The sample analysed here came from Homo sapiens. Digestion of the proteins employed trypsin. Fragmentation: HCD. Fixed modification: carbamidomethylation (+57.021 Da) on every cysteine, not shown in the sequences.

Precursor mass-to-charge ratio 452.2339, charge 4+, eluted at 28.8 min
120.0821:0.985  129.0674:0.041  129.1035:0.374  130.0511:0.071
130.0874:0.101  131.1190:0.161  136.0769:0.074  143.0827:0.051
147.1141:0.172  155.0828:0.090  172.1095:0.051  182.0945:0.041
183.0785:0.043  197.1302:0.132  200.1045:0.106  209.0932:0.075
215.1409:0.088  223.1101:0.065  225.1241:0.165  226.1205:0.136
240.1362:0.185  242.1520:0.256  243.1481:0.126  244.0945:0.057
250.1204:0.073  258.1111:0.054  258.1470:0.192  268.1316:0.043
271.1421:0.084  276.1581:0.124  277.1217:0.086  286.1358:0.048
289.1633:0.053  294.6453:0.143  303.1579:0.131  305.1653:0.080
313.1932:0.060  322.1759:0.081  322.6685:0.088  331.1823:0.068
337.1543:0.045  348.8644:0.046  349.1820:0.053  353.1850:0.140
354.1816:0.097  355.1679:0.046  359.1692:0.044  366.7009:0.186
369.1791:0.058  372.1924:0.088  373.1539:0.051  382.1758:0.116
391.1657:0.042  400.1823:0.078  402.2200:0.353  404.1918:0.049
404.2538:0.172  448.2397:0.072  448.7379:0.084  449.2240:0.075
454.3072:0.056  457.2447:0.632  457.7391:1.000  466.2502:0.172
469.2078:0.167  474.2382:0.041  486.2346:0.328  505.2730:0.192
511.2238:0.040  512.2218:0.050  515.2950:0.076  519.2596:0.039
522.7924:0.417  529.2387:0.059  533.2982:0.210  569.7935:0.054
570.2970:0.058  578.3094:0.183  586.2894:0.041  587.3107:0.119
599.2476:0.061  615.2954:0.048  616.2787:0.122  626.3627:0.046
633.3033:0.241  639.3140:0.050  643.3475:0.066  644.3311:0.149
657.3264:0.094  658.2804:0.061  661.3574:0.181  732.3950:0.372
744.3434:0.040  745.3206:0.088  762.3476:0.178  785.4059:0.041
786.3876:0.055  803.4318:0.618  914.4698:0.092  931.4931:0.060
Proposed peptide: NKENFELQAAQEKEK (99%)
Mods: none
Chemical formula: C77H124N22O28
Monoisotopic mass: 1804.8955 Da
Mass error: +6.1 ppm
Bond coverage: 13 of 14
Protein's organism: Homo sapiens
Measured neutral mass: 1804.906 Da
Order not shown by the fragments: N1-K2
Assignments: 120.08 is immonium F | 129.10 is y1-H2O | 130.09 is y1-NH3 | 143.08 is AA internal | 147.11 is y1 | 172.11 is QA-CO internal | 200.10 is QA internal | 226.12 is b2-NH3 | 242.15 is LQ internal | 243.15 is b2 | 244.09 is EN internal | 258.11 is QE internal | 258.15 is y2-H2O | 271.14 is QAA internal | 276.16 is y2 | 277.12 is FE internal | 322.18 is y5-H2O++ | 322.67 is y5-NH3++ | 331.18 is y5++ | 348.86 is y9+++ | 354.18 is b3-H2O | 355.17 is b3-NH3 | 366.70 is y6++ | 372.19 is b3 | 373.15 is ENF-H2O internal | 391.17 is ENF internal | 402.22 is y7++ | 404.25 is y3 | 457.24 is y8-H2O++ | 457.74 is y8-NH3++ | 466.25 is y8++ | 469.21 is b4-NH3 | 486.23 is b4 | 519.26 is KENF internal | 522.79 is y9++ | 533.30 is y4 | 578.31 is y10-H2O++ | 587.31 is y10++ | 615.30 is b5-H2O | 616.28 is b5-NH3 | 633.30 is b5 | 643.35 is y5-H2O | 644.33 is y5-NH3 | 661.36 is y5 | 732.40 is y6 | 744.34 is b6-H2O | 745.32 is b6-NH3 | 762.35 is b6 | 803.43 is y7 | 914.47 is y8-NH3 | 931.49 is y8